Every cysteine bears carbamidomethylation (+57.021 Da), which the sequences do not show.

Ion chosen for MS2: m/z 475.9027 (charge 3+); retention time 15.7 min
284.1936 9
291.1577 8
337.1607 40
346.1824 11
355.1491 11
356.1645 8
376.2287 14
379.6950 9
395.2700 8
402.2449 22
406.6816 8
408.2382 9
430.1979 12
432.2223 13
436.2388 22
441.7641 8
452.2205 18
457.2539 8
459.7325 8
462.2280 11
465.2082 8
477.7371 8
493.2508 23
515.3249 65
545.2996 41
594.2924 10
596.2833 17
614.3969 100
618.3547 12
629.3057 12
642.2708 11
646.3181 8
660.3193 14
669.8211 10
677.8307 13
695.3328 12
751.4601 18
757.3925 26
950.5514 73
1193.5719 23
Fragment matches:
- 432.2223: y4
- 545.2996: y5
- 660.3193: y6
- 757.3925: y7
- 629.3057: y12²⁺
- 677.8307: y13²⁺
- 452.2205: y13³⁺
Suggested sequence: APADAKDPDLDAAR
Est. probability: 90%
Close rivals: none
Calculated monoisotopic mass: 1424.6896 Da | Cleavages seen: 6 of 13 | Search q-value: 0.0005 | Protein match: Thioredoxin (CCNA_00109, A0A0H3C5Z7) | Residues: 190-203

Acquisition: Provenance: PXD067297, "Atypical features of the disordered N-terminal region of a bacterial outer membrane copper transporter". The specimen is from Caulobacter vibrioides NA1000. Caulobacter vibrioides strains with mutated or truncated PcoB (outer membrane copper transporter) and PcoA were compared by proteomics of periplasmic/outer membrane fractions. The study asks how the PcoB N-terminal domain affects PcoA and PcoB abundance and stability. Sample conditions: strain: NA1000; medium: PYE. Proteins were subjected to digestion with trypsin. MS instrument: timsTOF Pro.